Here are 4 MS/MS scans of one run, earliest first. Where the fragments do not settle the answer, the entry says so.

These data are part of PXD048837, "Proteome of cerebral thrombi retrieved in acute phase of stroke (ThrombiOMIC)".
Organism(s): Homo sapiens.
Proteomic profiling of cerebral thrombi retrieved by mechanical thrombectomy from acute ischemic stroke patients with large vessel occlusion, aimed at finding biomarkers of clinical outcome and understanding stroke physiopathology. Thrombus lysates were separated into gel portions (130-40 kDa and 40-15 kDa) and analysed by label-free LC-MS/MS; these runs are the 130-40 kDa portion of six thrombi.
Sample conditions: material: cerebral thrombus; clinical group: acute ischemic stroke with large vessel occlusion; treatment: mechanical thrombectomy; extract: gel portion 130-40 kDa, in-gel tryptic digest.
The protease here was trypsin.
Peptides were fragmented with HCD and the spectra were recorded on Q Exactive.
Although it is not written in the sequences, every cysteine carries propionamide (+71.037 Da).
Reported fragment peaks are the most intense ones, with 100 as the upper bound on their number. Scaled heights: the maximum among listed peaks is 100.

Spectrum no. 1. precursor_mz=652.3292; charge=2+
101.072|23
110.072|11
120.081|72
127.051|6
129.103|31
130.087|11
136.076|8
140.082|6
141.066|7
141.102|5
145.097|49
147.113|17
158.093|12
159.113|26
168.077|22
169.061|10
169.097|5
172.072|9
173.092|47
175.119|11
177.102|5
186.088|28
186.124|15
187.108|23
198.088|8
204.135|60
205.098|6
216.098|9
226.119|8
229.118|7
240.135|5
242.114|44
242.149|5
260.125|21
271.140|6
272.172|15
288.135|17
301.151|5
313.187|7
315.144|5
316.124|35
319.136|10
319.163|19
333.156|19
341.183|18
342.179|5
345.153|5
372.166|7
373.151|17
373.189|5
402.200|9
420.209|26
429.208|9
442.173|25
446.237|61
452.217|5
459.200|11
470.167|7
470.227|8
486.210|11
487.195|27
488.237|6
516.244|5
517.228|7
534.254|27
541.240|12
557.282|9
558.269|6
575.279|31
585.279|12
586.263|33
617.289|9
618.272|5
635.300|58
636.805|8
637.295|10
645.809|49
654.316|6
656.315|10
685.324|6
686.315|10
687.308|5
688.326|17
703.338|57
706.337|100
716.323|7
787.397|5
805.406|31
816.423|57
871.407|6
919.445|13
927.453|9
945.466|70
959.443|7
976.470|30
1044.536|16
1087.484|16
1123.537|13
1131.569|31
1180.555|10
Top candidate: TASVEIQEPSSR
Posterior probability: 99%
Next best: none found
PTMs: none | Formula: C53H90N16O22 | Share of listed intensity explained: 33% | Source protein: Integrin alpha-6 (ITGA6, P23229)
Labelled peaks: Q immonium (101.072) | a2 (145.097) | y1-NH3 (158.093) | b2 (173.092) | y1 (175.119) | b3-H2O (242.114) | b3 (260.125) | b4-H2O (341.183) | y4-NH3 (429.208) | y4 (446.237) | b5-H2O (470.227) | b5 (488.237) | y10-H2O++ (557.282) | y5 (575.279) | y6-H2O (685.324) | y6-NH3 (686.315) | y6 (703.338) | y7 (816.423) | y8-H2O (927.453) | y8 (945.466) | y9 (1044.536) | y10 (1131.569)

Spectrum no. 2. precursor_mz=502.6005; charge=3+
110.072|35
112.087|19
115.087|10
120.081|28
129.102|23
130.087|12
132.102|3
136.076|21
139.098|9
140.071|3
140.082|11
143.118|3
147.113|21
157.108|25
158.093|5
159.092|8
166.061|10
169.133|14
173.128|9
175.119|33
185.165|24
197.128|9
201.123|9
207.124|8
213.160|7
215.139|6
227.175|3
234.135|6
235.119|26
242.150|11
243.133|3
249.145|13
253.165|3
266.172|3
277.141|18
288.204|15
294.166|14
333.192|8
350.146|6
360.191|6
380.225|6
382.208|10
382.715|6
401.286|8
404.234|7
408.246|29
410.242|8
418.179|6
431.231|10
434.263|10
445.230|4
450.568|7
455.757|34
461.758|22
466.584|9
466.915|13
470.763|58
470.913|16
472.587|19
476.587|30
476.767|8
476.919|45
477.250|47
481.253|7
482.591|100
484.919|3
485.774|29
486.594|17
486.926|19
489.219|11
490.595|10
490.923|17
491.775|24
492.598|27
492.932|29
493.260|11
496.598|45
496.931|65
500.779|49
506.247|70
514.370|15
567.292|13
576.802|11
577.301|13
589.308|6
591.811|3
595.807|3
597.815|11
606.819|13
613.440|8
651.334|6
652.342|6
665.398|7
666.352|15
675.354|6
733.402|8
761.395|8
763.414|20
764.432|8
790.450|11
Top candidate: no peptide assigned

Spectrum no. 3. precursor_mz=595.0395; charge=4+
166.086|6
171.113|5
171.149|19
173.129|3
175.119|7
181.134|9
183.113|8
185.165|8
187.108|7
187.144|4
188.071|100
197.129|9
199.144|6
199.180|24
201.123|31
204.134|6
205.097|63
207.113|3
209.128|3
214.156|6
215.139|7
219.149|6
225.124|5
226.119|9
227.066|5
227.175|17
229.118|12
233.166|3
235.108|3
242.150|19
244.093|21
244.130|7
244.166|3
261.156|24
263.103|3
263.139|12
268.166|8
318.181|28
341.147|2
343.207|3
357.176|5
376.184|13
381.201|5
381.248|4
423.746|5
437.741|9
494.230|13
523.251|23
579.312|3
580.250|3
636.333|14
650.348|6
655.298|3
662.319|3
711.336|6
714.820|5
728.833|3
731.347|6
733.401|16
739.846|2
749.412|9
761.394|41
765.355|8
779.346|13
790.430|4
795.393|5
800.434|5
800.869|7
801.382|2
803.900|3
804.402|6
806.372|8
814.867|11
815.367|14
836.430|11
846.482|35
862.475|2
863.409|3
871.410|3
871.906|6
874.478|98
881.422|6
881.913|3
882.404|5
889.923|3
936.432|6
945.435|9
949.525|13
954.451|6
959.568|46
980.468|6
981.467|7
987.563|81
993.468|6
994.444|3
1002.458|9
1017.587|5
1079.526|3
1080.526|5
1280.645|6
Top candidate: IDQLEGDHQLIQEALIFDNK with a calcium ion in place of two protons (+37.947 Da) (unlocalised)
Posterior probability: 90%
Next best: none found
Source protein: Alpha-actinin-1 (ACTN1, P12814)
Labelled peaks: a2 (201.123) | b2 (229.118) | y2-NH3 (244.130) | y2 (261.156) | b3 (357.176) | y3 (376.184) | y8++ (494.230) | y4 (523.251) | y5 (636.333) | y6 (749.412) | b13++ (779.346) | y13-NH3++ (795.393) | y13++ (803.900) | b14++ (814.867) | b14++ isotope (815.367) | b15++ (871.410) | b15++ isotope (871.906) | y15-NH3++ (881.422) | y15++ (889.923) | y16-H2O++ (945.435) | y16++ (954.451)

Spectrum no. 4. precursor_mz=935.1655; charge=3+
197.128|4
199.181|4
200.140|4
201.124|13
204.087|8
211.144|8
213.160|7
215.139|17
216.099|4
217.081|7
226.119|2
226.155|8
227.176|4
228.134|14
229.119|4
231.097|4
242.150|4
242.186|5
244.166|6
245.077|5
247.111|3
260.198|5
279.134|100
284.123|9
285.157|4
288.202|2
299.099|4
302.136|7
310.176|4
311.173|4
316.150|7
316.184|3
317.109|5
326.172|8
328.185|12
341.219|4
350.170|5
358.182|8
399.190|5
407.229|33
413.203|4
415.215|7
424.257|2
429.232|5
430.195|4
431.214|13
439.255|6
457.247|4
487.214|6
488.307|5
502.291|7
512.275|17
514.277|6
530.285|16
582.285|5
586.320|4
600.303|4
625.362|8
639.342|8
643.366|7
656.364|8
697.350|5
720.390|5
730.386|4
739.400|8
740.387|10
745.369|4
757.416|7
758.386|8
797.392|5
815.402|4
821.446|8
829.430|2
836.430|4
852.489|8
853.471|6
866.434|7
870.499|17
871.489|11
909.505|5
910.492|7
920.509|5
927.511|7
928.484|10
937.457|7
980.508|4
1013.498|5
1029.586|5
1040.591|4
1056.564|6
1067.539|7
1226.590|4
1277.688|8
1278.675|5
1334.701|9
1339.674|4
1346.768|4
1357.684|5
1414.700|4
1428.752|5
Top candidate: TITDVINIGIGGSDLGPLM(+15.99)VTEALKPY
Posterior probability: 99%
Next best: none found
PTMs: oxidation on M19 | Formula: C125H207N29O41S | Share of listed intensity explained: 66% | Source protein: Glucose-6-phosphate isomerase (GPI, P06744)
Labelled peaks: b2-H2O (197.128) | IN-CO internal (200.140) | VT internal (201.124) | PL internal (211.144) | VI internal (213.160) | b2 (215.139) | TD internal (217.081) | KP internal (226.155) | IN internal (228.134) | DL internal (229.119) | TE internal (231.097) | LK internal (242.186) | M(+15.99)V internal (247.111) | y2 (279.134) | TEA-H2O internal (284.123) | NIG internal (285.157) | TEA internal (302.136) | TDV internal (316.150) | b3 (316.184) | GGSD internal (317.109) | DVI internal (328.185) | INI internal (341.219) | PLM(+15.99) internal (358.182) | y3 (407.229) | b4-H2O (413.203) | ITDV internal (429.232) | b4 (431.214) | PLM(+15.99)V internal (457.247) | a5 (502.291) | b5-H2O (512.275) | b5 (530.285) | b6-H2O (625.362) | y11++ (639.342) | b6 (643.366) | y6 (720.390) | b7-H2O (739.400) | b7-NH3 (740.387) | b7 (757.416) | y7 (821.446) | b8-H2O (852.489) | b8-NH3 (853.471) | b8 (870.499) | b9-H2O (909.505) | b9-NH3 (910.492) | y8 (920.509) | b9 (927.511) | b10 (1040.591) | y9 (1067.539) | y11 (1277.688) | y12 (1334.701) | b14-NH3 (1339.674)